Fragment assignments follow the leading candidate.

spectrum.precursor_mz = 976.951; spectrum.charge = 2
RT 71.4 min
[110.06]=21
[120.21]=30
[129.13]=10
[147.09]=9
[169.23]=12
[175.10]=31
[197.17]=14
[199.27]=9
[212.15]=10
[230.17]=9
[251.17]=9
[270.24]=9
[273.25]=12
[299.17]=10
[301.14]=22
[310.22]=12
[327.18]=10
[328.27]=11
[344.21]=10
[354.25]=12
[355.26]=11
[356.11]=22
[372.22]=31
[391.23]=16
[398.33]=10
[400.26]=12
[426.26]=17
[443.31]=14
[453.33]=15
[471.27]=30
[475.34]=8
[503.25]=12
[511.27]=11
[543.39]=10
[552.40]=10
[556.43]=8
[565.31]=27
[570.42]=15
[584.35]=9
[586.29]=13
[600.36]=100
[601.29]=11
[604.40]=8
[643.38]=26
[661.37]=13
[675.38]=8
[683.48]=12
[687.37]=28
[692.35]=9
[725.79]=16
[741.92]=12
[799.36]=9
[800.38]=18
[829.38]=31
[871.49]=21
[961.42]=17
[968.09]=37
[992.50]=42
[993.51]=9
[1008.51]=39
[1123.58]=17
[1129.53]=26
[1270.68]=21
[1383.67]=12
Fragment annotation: 175.10 is y1; 543.39 is y5; 600.36 is y6; 829.38 is y8; 992.50 is y9; 1129.53 is y10; 565.31 is y10^2; 675.38 is y12^2; 725.79 is y13^2; 799.36 is y14^2; 356.11 is b3; 503.25 is b4; 604.40 is b5; 661.37 is b6; 961.42 is b8; 327.18 is y3-H2O; 586.29 is b5-H2O; 643.38 is b6-H2O; 328.27 is a3 or y3-NH3; 968.09 is prec-H2O^2; 110.06 is immonium H; 120.21 is immonium F; 601.29 is y6 iso1; 993.51 is y9 iso1
Top hit: (pyro)-QMLFTGYHYNDGPTAVR
How sure: 99%
Formula: C88H125N23O26S; Monoisotopic mass: 1951.8887 Da; Share of listed intensity explained: 49%; Bonds covered: 10 of 16; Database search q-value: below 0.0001; Measured neutral mass: 1951.887 Da

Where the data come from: The sample: organism: Salmonella enterica serovar Typhimurium; material: cells; medium: M9CA medium with glucose. The digest was prepared with trypsin. The experiment used Orbitrap Fusion Lumos as its mass spectrometer. Fragment tolerance: 0.5 m/z.